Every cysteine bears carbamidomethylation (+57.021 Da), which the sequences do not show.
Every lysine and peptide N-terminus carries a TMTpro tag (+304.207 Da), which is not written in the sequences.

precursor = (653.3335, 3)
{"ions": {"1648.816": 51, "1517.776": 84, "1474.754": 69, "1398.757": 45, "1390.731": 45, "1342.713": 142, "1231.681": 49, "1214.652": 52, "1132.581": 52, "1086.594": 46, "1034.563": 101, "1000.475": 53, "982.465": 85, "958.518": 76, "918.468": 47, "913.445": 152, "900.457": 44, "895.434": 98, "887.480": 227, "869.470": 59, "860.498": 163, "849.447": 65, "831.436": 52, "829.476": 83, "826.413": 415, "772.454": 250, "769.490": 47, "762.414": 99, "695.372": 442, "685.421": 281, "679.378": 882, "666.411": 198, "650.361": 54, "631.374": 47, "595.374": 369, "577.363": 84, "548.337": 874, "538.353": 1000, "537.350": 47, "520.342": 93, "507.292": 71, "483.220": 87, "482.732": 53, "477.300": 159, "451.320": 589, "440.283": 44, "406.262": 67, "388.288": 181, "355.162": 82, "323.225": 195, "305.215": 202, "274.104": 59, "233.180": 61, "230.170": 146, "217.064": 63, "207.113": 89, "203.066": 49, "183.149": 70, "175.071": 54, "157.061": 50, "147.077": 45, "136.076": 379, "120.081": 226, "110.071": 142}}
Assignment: TAAMM[+15.9949]SSADSFSK, tentative or TAAM[+15.9949]MSSADSFSK, tentative
The peaks do not settle the modification site.
From protein: Syntaxin-binding protein 5 (Stxbp5, Q9WU70)
Residues: 1123-1135
Taxon: Rattus norvegicus
Annotation, taking the likeliest candidate: immonium F at 120.081, int(SS-CO) at 147.077, int(SS-H2O) at 157.061, int(SS) at 175.071, int(DS) at 203.066, int(SAD) at 274.104, whole tag at 305.215, b1 at 406.262, y1 at 451.320, b2 at 477.300, a3 at 520.342, y2 at 538.353, b3 at 548.337, b4 at 679.378, y3 at 685.421, b5-CH4SO at 762.414, y4 at 772.454, b5 at 826.413, b6-CH4SO at 849.447, y5-H2O at 869.470, y5 at 887.480, b6-H2O at 895.434, b6 at 913.445, y6 at 958.518, b7-H2O at 982.465, b7 at 1000.475, y8 at 1132.581

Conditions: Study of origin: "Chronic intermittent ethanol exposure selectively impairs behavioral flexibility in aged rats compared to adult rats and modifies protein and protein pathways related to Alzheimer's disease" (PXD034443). The sample under study is from Rattus norvegicus. Sample details: material: hippocampus; time: young adult (8 weeks old at start); tmt mix: ethanol gavage and water gavage rats; fraction: 3. Protease used: trypsin. Analysis was carried out on Q Exactive HF.